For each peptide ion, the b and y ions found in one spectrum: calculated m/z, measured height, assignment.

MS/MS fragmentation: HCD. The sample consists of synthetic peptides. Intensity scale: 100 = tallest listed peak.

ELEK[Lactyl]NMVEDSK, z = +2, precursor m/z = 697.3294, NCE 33
147.1128 30 y1
234.1448 82 y2
243.1339 25 b2
349.1718 48 y3
478.2144 72 y4
577.2828 64 y5
708.3232 58 y6
822.3662 100 y7
1022.4823 47 y8
1151.5249 41 y9

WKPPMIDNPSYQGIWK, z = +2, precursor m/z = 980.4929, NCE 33
147.1128 14 y1
333.1921 26 y2
774.8794 12 y13 2+
823.4058 100 y14 2+
978.5043 14 y8
1092.5472 9 y9
1207.5742 10 y10
1320.6583 9 y11
1451.6987 8 y12
1548.7516 12 y13
1645.8043 14 y14

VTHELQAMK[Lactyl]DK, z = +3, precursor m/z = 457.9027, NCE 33
147.1128 31 y1
201.1234 5 b2
231.6316 2 y3 2+
262.1397 38 y2
290.6581 2 b5 2+
297.1518 2 y4 2+
332.6703 2 y5 2+
338.1823 27 b3
453.2417 7 y7 2+
462.2558 100 y3
467.2249 56 b4
580.3090 31 b5
593.2963 62 y4
664.3334 67 y5
708.3675 11 b6
779.4046 8 b7
792.3920 3 y6
905.4761 5 y7
1034.5187 7 y8

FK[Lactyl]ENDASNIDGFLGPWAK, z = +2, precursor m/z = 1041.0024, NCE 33
147.1128 15 y1
218.1499 19 y2
348.1918 65 b2
404.2292 9 y3
477.2344 22 b3
501.2820 51 y4
558.3035 100 y5
591.2773 5 b4
671.3875 39 y6
706.3043 8 b5
818.4559 11 y7
875.4774 46 y8
990.5043 37 y9
1103.5884 16 y10
1217.6313 20 y11
1304.6633 36 y12
1375.7004 16 y13
1490.7274 10 y14
1604.7704 11 y15
1733.8130 10 y16

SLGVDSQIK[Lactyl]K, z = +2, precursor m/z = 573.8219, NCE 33
147.1128 13 y1
201.1234 37 b2
258.1448 38 b3
347.2289 41 y2
357.2133 4 b4
460.3130 14 y3
472.2402 2 b5
530.3058 2 y9 2+
588.3715 3 y4
675.4036 23 y5
687.3308 1 b7
790.4305 62 y6
800.4149 5 b8
889.4989 12 y7
946.5204 100 y8

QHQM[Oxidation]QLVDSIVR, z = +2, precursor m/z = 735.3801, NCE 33
175.1190 45 y1
266.1248 42 b2
274.1874 11 y2
387.2714 6 y3
474.3035 100 y4
541.2188 11 b4
589.3304 52 y5
602.8214 3 y10 2+
671.3508 20 y11 2+
688.3988 62 y6
782.3614 3 b6
801.4828 55 y7
929.5414 50 y8
1076.5769 35 y9
1204.6354 39 y10

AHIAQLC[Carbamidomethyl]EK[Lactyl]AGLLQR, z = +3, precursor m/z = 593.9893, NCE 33
175.1190 24 y1
209.1033 31 b2
265.1765 2 y4 2+
303.1775 14 y2
317.6872 3 b6 2+
322.1874 24 b3
393.2245 18 b4
416.2616 25 y3
429.2638 3 y7 2+
521.2831 39 b5
529.3456 13 y4
586.3671 99 y5
634.3671 34 b6
657.4042 100 y6
729.8903 10 y12 2+
857.5203 31 y7
986.5629 26 y8

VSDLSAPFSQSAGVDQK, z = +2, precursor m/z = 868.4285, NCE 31
147.1128 100 y1
187.1077 3 b2
275.1714 10 y2
302.1347 27 b3
390.1983 10 y3
415.2187 3 b4
489.2667 1 y4
546.2882 16 y5
582.2882 11 y11 2+
617.3253 12 y6
670.3406 2 b7
704.3574 12 y7
775.3783 1 y15 2+
832.4159 1 y8
904.4411 1 b9
919.4479 11 y9
1066.5164 9 y10
1163.5691 62 y11
1234.6062 13 y12
1247.5902 4 b13
1321.6383 15 y13
1434.7223 1 y14

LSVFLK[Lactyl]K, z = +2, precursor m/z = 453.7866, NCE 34
147.1128 12 y1
201.1234 37 b2
300.1918 3 b3
347.2289 100 y2
447.2602 8 b4
460.3130 47 y3
607.3813 84 y4
706.4498 37 y5
793.4818 58 y6

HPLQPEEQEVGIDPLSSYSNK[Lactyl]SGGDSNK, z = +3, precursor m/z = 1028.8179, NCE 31
147.1128 33 y1
235.1190 34 b2
261.1557 30 y2
348.1878 34 y3
351.6821 12 b6 2+
416.2034 6 b7 2+
463.2147 24 y4
476.2616 44 b4
520.2361 15 y5
533.2440 11 y10 2+
544.7540 70 b9 2+
573.3143 33 b5
577.2576 54 y6
594.2882 16 b10 2+
622.7990 73 b11 2+
664.2897 93 y7
679.3409 11 b12 2+
702.3569 16 b6
758.3497 4 y14 2+
785.3808 5 b14 2+
806.8761 100 y15 2+
831.3995 21 b7
864.4058 45 y8
959.4581 38 b8
978.4487 34 y9
998.9766 15 y19 2+
1054.0026 14 b19 2+
1063.4978 8 y20 2+
1065.4807 40 y10
1088.5007 37 b9
1187.5691 24 b10
1211.0820 8 b21 2+
1228.5441 47 y11
1254.5980 13 b22 2+
1315.5760 47 y12
1357.6747 32 b12
1402.6080 75 y13
1472.7015 27 b13
1515.6921 8 y14
1612.7449 9 y15
1727.7719 14 y16

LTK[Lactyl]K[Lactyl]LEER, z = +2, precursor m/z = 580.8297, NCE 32
175.1190 34 y1
215.1390 27 b2
304.1616 34 y2
373.7058 2 y5 2+
415.2551 6 b3
433.2041 42 y3
473.7638 45 y6 2+
524.2877 39 y7 2+
546.2882 65 y4
615.3712 8 b4
728.4553 2 b5
746.4043 100 y5
857.4979 1 b6
946.5204 81 y6
1047.5681 32 y7

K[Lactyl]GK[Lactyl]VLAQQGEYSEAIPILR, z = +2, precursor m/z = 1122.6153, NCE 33
175.1190 13 y1
258.1448 12 b2
288.2030 5 y2
401.2871 2 y3
458.2609 100 b3
498.3398 89 y4
557.3293 21 b4
611.4239 9 y5
670.4134 10 b5
682.4610 12 y6
741.4505 6 b6
811.5036 5 y7
869.5091 3 b7
898.5356 13 y8
997.5677 3 b8
1061.5990 18 y9
1183.6317 2 b10
1190.6416 6 y10
1247.6631 41 y11
1375.7216 30 y12
1503.7802 28 y13
1574.8173 43 y14
1687.9014 30 y15
1786.9697 11 y16

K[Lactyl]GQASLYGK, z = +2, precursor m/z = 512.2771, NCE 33
147.1128 100 y1
204.1343 77 y2
258.1448 80 b2
284.1605 23 y5 2+
329.1819 5 b6 2+
367.1976 69 y3
386.2034 37 b3
412.2191 10 y8 2+
457.2405 14 b4
480.2816 17 y4
544.2725 3 b5
567.3137 28 y5
638.3508 49 y6
657.3566 4 b6
766.4094 27 y7
820.4199 6 b7
823.4308 77 y8